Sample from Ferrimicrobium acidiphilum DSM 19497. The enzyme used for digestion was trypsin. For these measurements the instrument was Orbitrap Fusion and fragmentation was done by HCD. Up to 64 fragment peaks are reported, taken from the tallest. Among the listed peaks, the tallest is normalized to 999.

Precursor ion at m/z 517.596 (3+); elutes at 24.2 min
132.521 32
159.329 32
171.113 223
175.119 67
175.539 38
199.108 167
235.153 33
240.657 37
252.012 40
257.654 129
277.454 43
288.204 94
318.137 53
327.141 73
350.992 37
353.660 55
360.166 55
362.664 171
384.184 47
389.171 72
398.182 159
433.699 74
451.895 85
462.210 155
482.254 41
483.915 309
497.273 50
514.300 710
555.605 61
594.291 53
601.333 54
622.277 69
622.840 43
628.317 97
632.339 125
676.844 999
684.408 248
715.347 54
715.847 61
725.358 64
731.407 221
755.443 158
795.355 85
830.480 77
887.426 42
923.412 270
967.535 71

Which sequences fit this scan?
- TPPGC[Carbamidomethyl]AHVVASALDR (0.99)

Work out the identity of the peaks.
- 175.119: y1
- 632.339: y6
- 731.407: y7
- 830.480: y8
- 967.535: y9
- 628.317: y12²⁺
- 676.844: y13²⁺
- 483.915: y14³⁺
- 199.108: b2
- 171.113: a2
- 622.277: internal PGC[Carbamidomethyl]AHV
Apparently also in the isolation window: NHHYTAAAGLPELR, charge 3, m/z 517.27; its peaks: y2 288.204, b3 389.171, y4 514.300, y6 684.408, y7 755.443, b7 795.355, b9 923.412